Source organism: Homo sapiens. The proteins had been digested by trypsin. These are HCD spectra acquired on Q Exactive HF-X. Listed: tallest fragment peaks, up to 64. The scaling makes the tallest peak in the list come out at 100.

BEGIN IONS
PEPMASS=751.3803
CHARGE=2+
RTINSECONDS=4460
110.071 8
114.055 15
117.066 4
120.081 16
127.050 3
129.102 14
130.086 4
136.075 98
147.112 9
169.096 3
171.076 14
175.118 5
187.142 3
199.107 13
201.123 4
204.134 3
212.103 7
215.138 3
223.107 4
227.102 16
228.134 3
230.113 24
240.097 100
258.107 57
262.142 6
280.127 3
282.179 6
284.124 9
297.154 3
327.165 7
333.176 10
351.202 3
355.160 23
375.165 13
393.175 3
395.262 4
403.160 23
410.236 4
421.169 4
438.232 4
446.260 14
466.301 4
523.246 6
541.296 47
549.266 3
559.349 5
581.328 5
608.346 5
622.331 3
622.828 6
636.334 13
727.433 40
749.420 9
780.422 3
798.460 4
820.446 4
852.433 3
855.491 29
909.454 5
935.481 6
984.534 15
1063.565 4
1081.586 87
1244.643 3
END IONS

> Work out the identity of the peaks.
b3-H2O: 240.097
Imm-Y: 136.075
y11: 1081.586
b3: 258.107
y11^2: 541.296
y7: 727.433
y9: 855.491
a3: 230.113
b4-H2O: 403.160
int(PEGA): 355.160
int(PE): 227.102
b1: 114.055
y10: 984.534
y1-H2O: 129.102
y4: 446.260
b2: 171.076
int(PE-CO): 199.107
y3: 333.176
y1: 147.112
int(PEG): 284.124
y12^2: 622.828
int(PEGAPA): 523.246
int(PAI): 282.179
y2: 262.142
int(PAILAD): 581.328
int(PAILA): 466.301
y1-NH3: 130.086
b4: 421.169
int(PAIL): 395.262
int(AP): 169.096
a4: 393.175
y12: 1244.643
int(GAPA): 297.154

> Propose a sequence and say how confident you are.
(+42.01)-AGSYPEGAPAILADK (99%)